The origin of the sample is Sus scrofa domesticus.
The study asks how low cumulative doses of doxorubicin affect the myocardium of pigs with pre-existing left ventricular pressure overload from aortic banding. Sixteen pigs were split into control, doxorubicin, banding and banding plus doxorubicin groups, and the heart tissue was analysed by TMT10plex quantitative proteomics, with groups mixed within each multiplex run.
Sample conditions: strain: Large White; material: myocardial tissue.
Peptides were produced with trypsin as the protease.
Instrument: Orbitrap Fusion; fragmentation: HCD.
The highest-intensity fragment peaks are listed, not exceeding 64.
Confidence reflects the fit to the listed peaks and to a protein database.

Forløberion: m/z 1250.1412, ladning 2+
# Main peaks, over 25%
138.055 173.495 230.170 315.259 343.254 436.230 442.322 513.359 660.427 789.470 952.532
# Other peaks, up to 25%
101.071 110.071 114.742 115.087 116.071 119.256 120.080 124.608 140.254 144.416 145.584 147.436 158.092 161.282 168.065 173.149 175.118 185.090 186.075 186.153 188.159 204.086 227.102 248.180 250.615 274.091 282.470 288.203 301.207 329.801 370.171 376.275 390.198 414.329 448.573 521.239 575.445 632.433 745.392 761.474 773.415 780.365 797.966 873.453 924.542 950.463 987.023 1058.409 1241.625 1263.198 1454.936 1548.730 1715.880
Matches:
1. (tmt)-LVAFEYPSNAVEAVTQDNFR (firm)
Chemical formula: C110[13C]4H172N27[15N]O35
Intensity explained: 63%
Bond coverage: 10 of 19
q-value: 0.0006
Precursor neutral mass: 2498.268 Da
Residues the ladder does not order: P7-E12, A13-V14, T15-D17, N18-F19
Identified fragments:
Imm-Q 101.071
Imm-F 120.080
y1-NH3 158.092
y1 175.118
int PS 185.090
tag ion 230.170
a1 315.259
b1 343.254
int PSNA 370.171
a2 414.329
y3 436.230
b2 442.322
b3 513.359
a4 632.433
b4 660.427
a5 761.474
y6 780.365
b5 789.470
a6 924.542
y8 950.463
b6 952.532
precursor-NH3++ 1241.625